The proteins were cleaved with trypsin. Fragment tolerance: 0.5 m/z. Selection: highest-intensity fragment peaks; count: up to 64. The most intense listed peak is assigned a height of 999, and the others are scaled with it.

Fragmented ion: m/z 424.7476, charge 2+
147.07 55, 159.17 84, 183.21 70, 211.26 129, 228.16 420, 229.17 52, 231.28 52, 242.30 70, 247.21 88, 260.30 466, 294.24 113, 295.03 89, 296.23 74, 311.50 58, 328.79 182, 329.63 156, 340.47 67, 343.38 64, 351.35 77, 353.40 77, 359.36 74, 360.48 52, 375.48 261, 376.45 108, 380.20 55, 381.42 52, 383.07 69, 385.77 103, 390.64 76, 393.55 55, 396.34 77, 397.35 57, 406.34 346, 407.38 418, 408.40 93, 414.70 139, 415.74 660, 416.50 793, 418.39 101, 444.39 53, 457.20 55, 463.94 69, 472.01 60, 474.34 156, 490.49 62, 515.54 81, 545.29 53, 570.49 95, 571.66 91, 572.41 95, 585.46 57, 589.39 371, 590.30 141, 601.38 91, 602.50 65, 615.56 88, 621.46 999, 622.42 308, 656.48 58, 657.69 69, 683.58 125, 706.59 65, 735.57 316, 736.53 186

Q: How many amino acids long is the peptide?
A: Length: 7 residues.

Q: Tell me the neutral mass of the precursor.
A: Multiplying (m/z − 1.00728) by 2 gives a neutral mass of 847.481 Da.

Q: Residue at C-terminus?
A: That is lysine (K).

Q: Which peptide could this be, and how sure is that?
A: {"QVFVDLK": "95%"}

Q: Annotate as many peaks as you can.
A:
y1 147.07
b2-NH3 211.26
b2 228.16
y2-H2O 242.30
y2 260.30
y3 or b3 375.48
precursor-H2O++ 415.74
y4 or b4 474.34
b5-NH3 572.41
b5 589.39
b5 isotope 590.30
y5 621.46
y5 isotope 622.42